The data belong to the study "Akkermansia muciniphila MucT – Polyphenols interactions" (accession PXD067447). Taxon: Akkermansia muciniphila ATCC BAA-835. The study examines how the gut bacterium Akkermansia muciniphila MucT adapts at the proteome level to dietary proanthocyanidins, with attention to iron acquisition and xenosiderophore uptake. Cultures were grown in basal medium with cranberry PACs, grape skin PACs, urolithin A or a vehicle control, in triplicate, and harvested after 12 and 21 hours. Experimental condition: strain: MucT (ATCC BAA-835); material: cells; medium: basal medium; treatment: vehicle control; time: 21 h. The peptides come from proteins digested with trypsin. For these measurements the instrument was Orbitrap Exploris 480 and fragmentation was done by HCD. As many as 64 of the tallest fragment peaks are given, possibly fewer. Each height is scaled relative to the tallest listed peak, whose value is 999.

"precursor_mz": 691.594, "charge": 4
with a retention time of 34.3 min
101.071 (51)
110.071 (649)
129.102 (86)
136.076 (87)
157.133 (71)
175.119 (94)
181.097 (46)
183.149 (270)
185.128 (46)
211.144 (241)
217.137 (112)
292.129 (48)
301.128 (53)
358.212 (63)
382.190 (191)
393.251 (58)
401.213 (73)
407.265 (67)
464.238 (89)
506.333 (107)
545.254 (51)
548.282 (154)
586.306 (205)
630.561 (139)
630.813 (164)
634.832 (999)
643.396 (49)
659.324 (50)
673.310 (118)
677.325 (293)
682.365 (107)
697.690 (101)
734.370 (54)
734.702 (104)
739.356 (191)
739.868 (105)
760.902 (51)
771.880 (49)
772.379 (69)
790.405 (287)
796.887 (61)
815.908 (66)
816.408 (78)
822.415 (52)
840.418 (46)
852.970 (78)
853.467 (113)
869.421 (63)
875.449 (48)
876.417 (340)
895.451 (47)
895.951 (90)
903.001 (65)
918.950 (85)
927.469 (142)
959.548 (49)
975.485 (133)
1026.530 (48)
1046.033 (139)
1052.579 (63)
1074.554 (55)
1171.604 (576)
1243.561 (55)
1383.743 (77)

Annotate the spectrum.
101.071 (Imm-Q); 110.071 (Imm-H); 136.076 (Imm-Y); 175.119 (y1); 183.149 (internal-PL-28); 211.144 (internal-PL); 217.137 (a2); 292.129 (internal-YQ); 301.128 (internal-HY); 358.212 (internal-PLF); 382.190 (b3); 401.213 (y3); 464.238 (y7(2+)); 545.254 (b4); 548.282 (y4); 630.561 (y20(4+)); 630.813 (y20(4+) iso1); 634.832 (y10-18(2+)); 659.324 (y5-18); 673.310 (b5); 677.325 (y5); 697.690 (y17(3+)); 739.356 (b18(3+)); 760.902 (y12(2+)); 790.405 (y6); 816.408 (y13-17(2+)); 840.418 (y20(3+)); 869.421 (b14(2+)); 918.950 (b15(2+)); 927.469 (y7); 1026.530 (y8); 1046.033 (y17(2+)); 1243.561 (b10); 1383.743 (y11)

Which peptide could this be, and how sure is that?
MIHYQPELCQHPLFVHIEFPER - 99%